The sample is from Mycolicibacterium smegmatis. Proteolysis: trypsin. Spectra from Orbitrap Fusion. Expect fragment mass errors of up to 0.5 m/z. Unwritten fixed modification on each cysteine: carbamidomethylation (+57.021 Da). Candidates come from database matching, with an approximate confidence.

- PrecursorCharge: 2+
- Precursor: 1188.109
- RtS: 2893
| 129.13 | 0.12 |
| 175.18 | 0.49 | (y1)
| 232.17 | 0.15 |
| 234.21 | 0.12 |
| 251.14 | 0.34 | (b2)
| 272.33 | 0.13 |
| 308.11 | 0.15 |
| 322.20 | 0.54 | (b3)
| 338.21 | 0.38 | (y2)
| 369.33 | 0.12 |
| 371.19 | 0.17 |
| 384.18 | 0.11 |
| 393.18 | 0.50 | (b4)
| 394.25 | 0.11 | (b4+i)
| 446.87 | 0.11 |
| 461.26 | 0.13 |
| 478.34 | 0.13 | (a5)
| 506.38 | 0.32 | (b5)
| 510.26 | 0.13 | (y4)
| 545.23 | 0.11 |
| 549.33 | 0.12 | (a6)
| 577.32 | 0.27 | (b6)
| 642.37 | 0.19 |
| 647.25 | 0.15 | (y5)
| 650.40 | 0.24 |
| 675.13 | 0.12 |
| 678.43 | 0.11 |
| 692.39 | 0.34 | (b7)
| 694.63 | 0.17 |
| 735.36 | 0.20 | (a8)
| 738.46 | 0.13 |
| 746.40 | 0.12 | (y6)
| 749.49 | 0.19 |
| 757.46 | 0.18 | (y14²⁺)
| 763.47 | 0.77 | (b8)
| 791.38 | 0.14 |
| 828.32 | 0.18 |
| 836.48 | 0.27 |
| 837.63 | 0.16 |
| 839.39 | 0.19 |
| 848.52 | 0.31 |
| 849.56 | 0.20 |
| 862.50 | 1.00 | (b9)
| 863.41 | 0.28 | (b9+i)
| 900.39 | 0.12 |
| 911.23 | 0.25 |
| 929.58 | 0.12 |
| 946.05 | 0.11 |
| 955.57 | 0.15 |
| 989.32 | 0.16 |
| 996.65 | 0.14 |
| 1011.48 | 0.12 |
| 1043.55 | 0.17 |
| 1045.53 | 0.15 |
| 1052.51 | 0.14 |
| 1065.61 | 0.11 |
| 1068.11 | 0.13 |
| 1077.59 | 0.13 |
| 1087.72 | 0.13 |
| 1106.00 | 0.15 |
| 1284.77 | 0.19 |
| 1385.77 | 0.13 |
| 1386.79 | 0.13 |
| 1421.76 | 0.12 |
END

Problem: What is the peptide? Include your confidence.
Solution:
1. LHAALADAVPPQSGTSIVHGDYR 0.99

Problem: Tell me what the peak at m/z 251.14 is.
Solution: Ion b2 is the peak at m/z 251.14: the first 2 residues (LH), charge 1+.

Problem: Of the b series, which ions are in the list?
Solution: b2, b3, b4, b5, b6, b7, b8 and b9.

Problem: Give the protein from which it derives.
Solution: Acyl-CoA dehydrogenase FadE36 (fadE36, I7FMQ8), residues 189 to 211.